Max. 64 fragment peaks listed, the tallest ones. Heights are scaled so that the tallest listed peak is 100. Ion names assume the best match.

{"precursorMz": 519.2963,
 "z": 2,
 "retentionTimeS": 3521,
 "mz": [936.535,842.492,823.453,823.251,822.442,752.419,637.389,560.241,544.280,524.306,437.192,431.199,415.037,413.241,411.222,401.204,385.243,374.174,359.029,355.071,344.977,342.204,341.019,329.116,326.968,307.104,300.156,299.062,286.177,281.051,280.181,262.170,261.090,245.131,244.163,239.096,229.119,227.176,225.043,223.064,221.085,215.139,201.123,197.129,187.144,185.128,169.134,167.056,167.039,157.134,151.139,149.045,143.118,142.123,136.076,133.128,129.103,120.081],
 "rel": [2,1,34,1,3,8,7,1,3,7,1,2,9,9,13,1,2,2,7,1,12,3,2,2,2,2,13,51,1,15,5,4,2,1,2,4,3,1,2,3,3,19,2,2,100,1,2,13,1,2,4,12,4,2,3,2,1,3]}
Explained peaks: {"151.139": "y1 +K(+4)", "280.181": "y2 +E", "411.222": "y3 +M", "524.306": "y4 +I", "637.389": "y5 +I", "752.419": "y6 +D", "823.453": "y7 +A", "936.535": "y8 +L", "215.139": "b2 +TL", "286.177": "b3 +A", "401.204": "b4 +D", "133.128": "y1-H2O", "262.170": "y2-H2O", "197.129": "b2-H2O", "187.144": "a2", "157.134": "internal LA-CO", "185.128": "internal LA", "201.123": "internal DI-CO", "227.176": "internal II", "229.119": "internal DI", "245.131": "internal IM", "261.090": "internal ME", "300.156": "internal LAD", "342.204": "internal DII", "374.174": "internal IME", "413.241": "internal LADI"}
Potential peptides:
  TLADIIMEK(+4) [99%]
PTMs: a SILAC label on K9
Calculated monoisotopic mass: 1036.5776 Da
Precursor mass error: +0.4 ppm
Bonds covered: 8 of 8
Protein match: Bystin (BYSL, Q13895)
Organism: Homo sapiens
Neutral mass: 1036.578 Da
Residues whose order the peaks leave open: none

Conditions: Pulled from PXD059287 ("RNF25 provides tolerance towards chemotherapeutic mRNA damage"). The sample is from Homo sapiens. Recorded for this sample: strain: HAP1; material: cells; dose: 5 µM; time: 4 hours; extract: diGly (ubiquitin remnant) peptide enrichment. Proteins were subjected to digestion with trypsin. Spectra were recorded on Q Exactive Plus using HCD fragmentation.